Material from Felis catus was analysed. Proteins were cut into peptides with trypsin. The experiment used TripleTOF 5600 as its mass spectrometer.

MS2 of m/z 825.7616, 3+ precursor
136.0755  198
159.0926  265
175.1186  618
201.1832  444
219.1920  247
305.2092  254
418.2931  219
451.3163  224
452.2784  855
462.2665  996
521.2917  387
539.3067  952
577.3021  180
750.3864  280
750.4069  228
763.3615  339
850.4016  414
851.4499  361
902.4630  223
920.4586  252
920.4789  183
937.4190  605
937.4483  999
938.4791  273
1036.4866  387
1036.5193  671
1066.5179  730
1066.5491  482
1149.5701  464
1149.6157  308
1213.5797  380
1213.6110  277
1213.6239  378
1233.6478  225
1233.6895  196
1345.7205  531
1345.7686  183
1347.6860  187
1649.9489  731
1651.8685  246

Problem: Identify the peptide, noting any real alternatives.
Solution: [iTRAQ8plex]-FSPNTSQFLLVSSWDTSVR
Confidence: almost certain

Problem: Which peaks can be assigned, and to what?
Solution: 159.0926 = Imm-W, 175.1186 = y1, 305.2092 = cleaved tag, 452.2784 = b1, 462.2665 = y4, 539.3067 = b2, 577.3021 = y5, 750.4069 = b4, 763.3615 = y6, 850.4016 = y7, 851.4499 = b5, 920.4586 = y16^2, 920.4789 = b6-H2O, 937.4483 = y8, 938.4791 = b6, 1036.5193 = y9, 1066.5491 = b7, 1149.5701 = y10, 1213.6110 = b8

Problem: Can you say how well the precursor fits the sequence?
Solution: Against the calculated m/z of 825.7656, the error is -4.8 ppm.

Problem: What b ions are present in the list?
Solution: b1, b2, b4, b5, b6, b7 and b8.

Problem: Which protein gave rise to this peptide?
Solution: BUB3 mitotic checkpoint protein (BUB3, A0ABI7X8U4), residues 104 to 122.

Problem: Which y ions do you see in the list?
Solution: y1, y4, y5, y6, y7, y8, y9, y10 and y16.